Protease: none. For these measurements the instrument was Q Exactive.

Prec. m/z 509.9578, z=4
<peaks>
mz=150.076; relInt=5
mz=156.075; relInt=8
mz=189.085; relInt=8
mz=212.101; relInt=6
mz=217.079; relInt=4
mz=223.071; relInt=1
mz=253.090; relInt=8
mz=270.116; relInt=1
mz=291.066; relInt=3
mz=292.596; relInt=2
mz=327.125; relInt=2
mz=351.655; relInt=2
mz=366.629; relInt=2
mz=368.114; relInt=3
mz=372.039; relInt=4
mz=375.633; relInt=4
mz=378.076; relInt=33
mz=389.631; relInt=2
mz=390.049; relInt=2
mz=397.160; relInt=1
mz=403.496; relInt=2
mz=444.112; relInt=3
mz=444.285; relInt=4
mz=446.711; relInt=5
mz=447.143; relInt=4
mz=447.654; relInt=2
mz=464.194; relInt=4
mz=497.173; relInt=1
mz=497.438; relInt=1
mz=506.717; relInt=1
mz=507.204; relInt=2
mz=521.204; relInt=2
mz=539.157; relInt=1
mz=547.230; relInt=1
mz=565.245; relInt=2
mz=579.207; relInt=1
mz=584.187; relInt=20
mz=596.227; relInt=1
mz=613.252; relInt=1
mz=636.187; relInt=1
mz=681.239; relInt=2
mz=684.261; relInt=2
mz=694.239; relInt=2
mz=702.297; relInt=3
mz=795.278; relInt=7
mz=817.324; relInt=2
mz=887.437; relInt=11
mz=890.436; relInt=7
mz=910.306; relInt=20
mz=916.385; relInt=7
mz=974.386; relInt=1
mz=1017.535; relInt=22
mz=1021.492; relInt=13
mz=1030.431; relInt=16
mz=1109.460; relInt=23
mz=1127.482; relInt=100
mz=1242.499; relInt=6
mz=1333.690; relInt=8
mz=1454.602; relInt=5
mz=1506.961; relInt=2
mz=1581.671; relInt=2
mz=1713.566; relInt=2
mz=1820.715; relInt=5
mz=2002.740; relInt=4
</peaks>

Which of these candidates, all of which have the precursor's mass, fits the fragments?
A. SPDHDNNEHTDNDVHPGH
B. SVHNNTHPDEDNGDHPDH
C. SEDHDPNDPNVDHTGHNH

SEDHDPNDPNVDHTGHNH, listed as C. Compare the matched b and y ions: 1 for A, 1 for B and 18 for C.

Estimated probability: 99%
Peak labels: 156.075 [y1], 270.116 [y2], 464.194 [y4], 565.245 [y5], 189.085 [y5+++], 702.297 [y6], 351.655 [y6++], 817.324 [y7], 916.385 [y8], 1030.431 [y9], 1127.482 [y10], 1242.499 [y11], 1820.715 [y16], 217.079 [b2], 584.187 [b5], 292.596 [b5++], 681.239 [b6], 795.278 [b7], 910.306 [b8], 253.090 [y2-NH3], 547.230 [y5-H2O], 506.717 [y9-H2O++], 507.204 [y9-NH3++], 389.631 [b7-NH3++], 447.143 [b8-NH3++], 212.101 [PN internal], 327.125 [DPN internal], 368.114 [DHD internal]